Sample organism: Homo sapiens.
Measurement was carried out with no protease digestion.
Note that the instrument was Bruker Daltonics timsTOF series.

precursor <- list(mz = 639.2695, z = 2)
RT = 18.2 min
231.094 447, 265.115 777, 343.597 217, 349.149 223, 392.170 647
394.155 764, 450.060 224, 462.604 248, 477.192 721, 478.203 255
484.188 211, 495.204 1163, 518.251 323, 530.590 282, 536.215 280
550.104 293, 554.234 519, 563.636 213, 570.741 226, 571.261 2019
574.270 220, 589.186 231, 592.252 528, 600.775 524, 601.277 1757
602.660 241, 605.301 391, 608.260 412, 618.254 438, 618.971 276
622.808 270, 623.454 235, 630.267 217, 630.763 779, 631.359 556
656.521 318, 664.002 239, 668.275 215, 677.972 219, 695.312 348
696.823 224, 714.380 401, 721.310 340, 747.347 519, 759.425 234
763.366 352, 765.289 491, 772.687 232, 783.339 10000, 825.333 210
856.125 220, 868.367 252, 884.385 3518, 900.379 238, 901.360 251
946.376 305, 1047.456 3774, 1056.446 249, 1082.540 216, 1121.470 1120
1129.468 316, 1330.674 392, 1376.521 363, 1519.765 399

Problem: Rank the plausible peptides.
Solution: TEYTPDPNHGF (confidence 99%)

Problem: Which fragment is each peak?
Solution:
571.261,y5
783.339,y7
392.170,y7^2
884.385,y8
1047.456,y9
231.094,b2
394.155,b3
495.204,b4
592.252,b5
554.234,y5-NH3
668.275,y6-H2O
477.192,b4-H2O
900.379,b8-H2O
901.360,b8-NH3
630.267,prec-H2O^2
630.763,prec-NH3^2
265.115,YT internal
618.254,PDPNHG internal
478.203,b4-H2O+i

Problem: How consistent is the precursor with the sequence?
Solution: Using the theoretical m/z of 639.2753, one obtains an error of -9.1 ppm.

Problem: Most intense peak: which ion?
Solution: mz=783.339; ion=y7; description=the last 7 residues (PDPNHGF), charge 1+

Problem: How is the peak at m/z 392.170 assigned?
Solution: What appears at m/z 392.170 is y7^2, namely the last 7 residues (PDPNHGF), charge 2+.

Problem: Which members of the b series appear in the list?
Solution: b2, b3, b4 and b5.